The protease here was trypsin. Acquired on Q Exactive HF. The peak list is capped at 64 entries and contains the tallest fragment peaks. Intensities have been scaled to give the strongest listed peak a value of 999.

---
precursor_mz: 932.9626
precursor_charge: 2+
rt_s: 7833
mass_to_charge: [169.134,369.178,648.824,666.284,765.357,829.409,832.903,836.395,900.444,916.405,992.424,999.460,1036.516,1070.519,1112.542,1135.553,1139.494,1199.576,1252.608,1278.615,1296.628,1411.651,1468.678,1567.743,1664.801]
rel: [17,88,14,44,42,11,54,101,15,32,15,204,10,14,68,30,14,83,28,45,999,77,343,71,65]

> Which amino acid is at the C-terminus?
It is arginine (R).

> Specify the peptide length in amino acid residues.
The peptide has 17 residues.

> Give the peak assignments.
{"369.178": "int. PVGD", "648.824": "y(11)^2+", "666.284": "y(5)", "765.357": "y(6)", "832.903": "y(15)^2+", "836.395": "y(7)", "999.460": "y(8)", "1112.542": "y(9)", "1199.576": "y(10)", "1278.615": "y(11)-H2O", "1296.628": "y(11)", "1411.651": "y(12)", "1468.678": "y(13)", "1567.743": "y(14)", "1664.801": "y(15)"}

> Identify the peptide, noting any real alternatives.
SLPVGDPSLYAVTC(cam)TER
Estimated confidence: firm, 99%

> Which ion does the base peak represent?
That's y(11) at m/z 1296.628, in other words the last 11 residues (PSLYAVTCTER), charge 1+.

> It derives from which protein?
Putative transmembrane protein (BN1205_094450, A0A125YSN7, Toxoplasma gondii), residues 504 to 520.

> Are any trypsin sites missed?
It has none.

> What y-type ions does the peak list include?
y5, y6, y7, y8, y9, y10, y11, y12, y13, y14 and y15.